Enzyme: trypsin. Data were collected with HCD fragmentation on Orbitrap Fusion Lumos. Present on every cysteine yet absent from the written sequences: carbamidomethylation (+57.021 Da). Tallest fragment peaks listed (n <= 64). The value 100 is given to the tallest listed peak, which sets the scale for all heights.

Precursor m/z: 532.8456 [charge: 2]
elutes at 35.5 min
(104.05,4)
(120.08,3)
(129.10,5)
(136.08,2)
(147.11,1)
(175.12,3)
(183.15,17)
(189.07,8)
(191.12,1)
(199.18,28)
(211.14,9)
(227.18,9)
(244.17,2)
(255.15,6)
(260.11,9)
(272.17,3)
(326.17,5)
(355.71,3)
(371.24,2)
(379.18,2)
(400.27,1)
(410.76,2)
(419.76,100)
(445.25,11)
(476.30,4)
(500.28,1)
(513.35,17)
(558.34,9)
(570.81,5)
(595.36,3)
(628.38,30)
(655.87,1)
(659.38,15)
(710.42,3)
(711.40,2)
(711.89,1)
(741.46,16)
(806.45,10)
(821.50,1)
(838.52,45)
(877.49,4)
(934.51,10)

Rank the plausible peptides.
LLPLDLRPK - high, 99%

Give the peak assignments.
mz,ion
129.10,y(1)-H2O
147.11,y(1)
183.15,internal LP-CO
199.18,a(2)
211.14,internal LP
227.18,b(2)
244.17,y(2)
326.17,internal PLD
371.24,y(6)^2
400.27,y(3)
410.76,y(7)-H2O^2
419.76,y(7)^2
476.30,y(8)^2
513.35,y(4)
595.36,internal PLDLR
628.38,y(5)
741.46,y(6)
838.52,y(7)
Another precursor seems to contribute: MGAFTLGVNR [z=2] - y(1) 175.12, b(2) 189.07, b(3) 260.11, y(4) 445.25, y(5) 558.34, y(6) 659.38, y(7) 806.45, y(8) 877.49, y(9) 934.51